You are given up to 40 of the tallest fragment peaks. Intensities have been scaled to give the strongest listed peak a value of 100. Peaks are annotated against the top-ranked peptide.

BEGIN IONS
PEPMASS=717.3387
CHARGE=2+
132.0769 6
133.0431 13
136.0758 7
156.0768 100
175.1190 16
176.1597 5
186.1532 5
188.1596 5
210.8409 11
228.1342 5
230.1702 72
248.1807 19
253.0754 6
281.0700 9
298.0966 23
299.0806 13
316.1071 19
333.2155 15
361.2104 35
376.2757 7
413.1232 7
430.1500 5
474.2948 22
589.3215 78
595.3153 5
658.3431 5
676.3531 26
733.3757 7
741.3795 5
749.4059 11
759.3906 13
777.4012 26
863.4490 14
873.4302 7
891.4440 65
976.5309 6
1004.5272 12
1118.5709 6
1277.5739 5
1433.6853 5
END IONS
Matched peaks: y1+ (156.0768); y2+ (316.1071); y3+ (430.1500); b1+ (361.2104); b2+ (474.2948); b3+ (589.3215); b4+ (676.3531); b5+ (777.4012); b6+ (891.4440); b7+ (1004.5272); b8+ (1118.5709); y2-H2O+ (298.0966); y3-NH3+ (413.1232); b4-H2O+ (658.3431); b5-H2O+ (759.3906); b6-H2O+ (873.4302); a1+ (333.2155); a5+ (749.4059); a6+ (863.4490); a7+ (976.5309); int(NL) (228.1342); Imm-C(cam) (133.0431); whole tag (230.1702)
Peptide: [TMT6plex]-MLDSTNLNC[Carbamidomethyl]H
Conf.: firm, 99%
Calculated mass: 1432.6642 Da; Intensity explained: 81%; Backbone bonds with an ion: 9 of 9; Stretches of unproven order: none

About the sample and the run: Sample details: organism: Eulimnogammarus cyaneus; material: whole body; mixed conditions: heat shock (24.6 °C, 24 h), control 6 °C before and after exposition, pooled reference. Digestion protease: trypsin. The spectra were recorded on Q Exactive. Multiply charged fragments may be listed at their singly charged m/z, since the data were charge-deconvoluted.